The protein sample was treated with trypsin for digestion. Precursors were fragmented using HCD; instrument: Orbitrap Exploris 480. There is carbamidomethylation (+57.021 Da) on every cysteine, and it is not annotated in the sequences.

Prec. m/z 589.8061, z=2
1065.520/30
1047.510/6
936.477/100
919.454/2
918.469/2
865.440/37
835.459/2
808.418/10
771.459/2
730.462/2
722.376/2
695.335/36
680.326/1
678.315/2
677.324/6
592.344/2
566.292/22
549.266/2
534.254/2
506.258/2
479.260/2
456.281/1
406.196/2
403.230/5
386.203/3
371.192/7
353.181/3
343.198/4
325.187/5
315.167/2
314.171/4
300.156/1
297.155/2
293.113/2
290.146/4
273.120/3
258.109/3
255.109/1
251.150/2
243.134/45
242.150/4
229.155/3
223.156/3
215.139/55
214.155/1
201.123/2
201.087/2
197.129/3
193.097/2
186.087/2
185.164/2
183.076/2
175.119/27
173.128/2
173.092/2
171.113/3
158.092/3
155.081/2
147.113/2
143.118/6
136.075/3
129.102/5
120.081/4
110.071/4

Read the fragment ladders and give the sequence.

The precursor at m/z 589.8061 with charge 2+ has a neutral mass of 1177.598 Da.

Reading from the C-terminal end, the y series starts at water plus a proton (19.018):
y1 175.119: +156.101 = R
y2 290.146: +115.027 = D
y3 403.230: +113.084 = L/I
y4 566.292: +163.062 = Y
y5 695.335: +129.043 = E
y6 808.418: +113.083 = L/I
y7 865.440: +57.022 = G
y8 936.477: +71.037 = A
y9 1065.520: +129.043 = E
From the end of the y ladder to the whole peptide (MH+): 113.08 = L/I

b series, reading in from the N-terminus, initial value a proton (1.007):
b2 243.134: +242.127 = possibly E + L/I, or K + N (order not shown)
b3 314.171: +71.037 = A
b4 371.192: +57.021 = G

The peptide in the match is IEAGIEYLDR, at 1177.598 Da by calculation. The mass differences alone cannot distinguish L from I.

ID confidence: 99%
Ions assigned: imm. Y at 136.075, int(GI-28) at 143.118, y1-17 at 158.092, int(GI) at 171.113, int(EA-28) at 173.092, y1 at 175.119, int(EA-18) at 183.076, int(EA) at 201.087, a2 at 215.139, int(AGI) at 242.150, b2 at 243.134, int(EAG) at 258.109, y2-17 at 273.120, y2 at 290.146, int(EY) at 293.113, int(GIE) at 300.156, b3 at 314.171, a4 at 343.198, b4-18 at 353.181, b4 at 371.192, y3-17 at 386.203, y3 at 403.230, int(IEY) at 406.196, y4-17 at 549.266, y4 at 566.292, y5-18 at 677.324, y5-17 at 678.315, y5 at 695.335, y6 at 808.418, y7 at 865.440, y8-18 at 918.469, y8-17 at 919.454, y8 at 936.477, y9-18 at 1047.510, y9 at 1065.520